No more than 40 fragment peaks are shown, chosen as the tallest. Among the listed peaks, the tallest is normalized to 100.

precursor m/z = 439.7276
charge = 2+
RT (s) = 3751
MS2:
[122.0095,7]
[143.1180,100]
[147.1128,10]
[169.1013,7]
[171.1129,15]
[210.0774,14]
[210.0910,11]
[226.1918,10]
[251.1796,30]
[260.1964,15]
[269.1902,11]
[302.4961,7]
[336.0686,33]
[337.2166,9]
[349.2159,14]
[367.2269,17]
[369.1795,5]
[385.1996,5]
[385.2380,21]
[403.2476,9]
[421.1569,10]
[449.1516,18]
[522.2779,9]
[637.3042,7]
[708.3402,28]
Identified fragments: 143.1180 = a(2) | 147.1128 = y(1) | 171.1129 = b(2) | 260.1964 = y(2) | 336.0686 = int. ADC[Methylthio] | 449.1516 = int. LADC[Methylthio] | 522.2779 = y(4) | 637.3042 = y(5) | 708.3402 = y(6)
Sequences that fit:
- GLADC[Methylthio]LIK [0.99]
Mods: methylthio (MMTS) blocking on C5 | Mass error: +0.6 ppm | Cleavages seen: 5 of 7 | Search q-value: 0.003 | Observed mass: 877.441 Da | Stretches of unproven order: G1-L2, C5-L6

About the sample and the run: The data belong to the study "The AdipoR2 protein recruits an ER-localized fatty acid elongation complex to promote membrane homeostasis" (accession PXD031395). The study covers Caenorhabditis elegans and Homo sapiens. Recorded for this sample: material: whole worms; genotype: HA::PAQR-2 (endogenous tag); extract: anti-HA immunoprecipitate; method: Q Exactive HF, HCD. Cleavage enzyme: trypsin. Fragmentation type: HCD.